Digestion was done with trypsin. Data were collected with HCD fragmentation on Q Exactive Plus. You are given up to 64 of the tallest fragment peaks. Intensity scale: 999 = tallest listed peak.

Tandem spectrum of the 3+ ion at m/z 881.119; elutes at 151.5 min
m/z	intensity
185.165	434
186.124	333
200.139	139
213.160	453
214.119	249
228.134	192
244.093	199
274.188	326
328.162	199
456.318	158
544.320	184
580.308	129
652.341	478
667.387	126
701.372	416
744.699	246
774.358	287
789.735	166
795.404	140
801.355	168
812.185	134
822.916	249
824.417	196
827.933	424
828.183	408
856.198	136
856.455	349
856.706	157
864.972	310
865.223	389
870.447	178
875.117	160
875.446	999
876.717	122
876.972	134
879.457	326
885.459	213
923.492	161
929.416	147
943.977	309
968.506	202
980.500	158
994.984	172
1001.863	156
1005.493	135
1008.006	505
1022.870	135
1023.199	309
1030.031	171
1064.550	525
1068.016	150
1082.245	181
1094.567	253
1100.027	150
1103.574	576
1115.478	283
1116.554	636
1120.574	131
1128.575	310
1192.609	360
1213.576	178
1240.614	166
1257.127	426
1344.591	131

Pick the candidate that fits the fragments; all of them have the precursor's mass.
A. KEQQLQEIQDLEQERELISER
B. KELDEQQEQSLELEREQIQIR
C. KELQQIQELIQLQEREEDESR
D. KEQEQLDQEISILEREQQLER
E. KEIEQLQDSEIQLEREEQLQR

Answer: A, KEQQLQEIQDLEQERELISER. Matches (b and y ions) = 11 for A, 2 for B, 4 for C, 3 for D and 3 for E.

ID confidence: confident
Matched peaks: y9++ (580.31); y11++ (701.37); y19+++ (795.40); y13++ (822.92); y14-H2O++ (870.45); precursor-H2O+++ (875.12); precursor-NH3+++ (875.45); y14++ (879.46); y15++ (943.98); b8-NH3+ (980.50); y16++ (1008.01); y17++ (1064.55); y18++ (1128.58); y19++ (1192.61); b10+ (1240.61); y20++ (1257.13)
Looks chimeric with: NVNISC[+125.0477]KPLTVTQGEQC[+125.0477]SPDVR (3+, m/z 880.09): b2+ (214.12); y2+ (274.19); b3+ (328.16); y6+ (801.36); y7+ (929.42); b9+ (1094.57); y9+ (1115.48); y11+ (1344.59)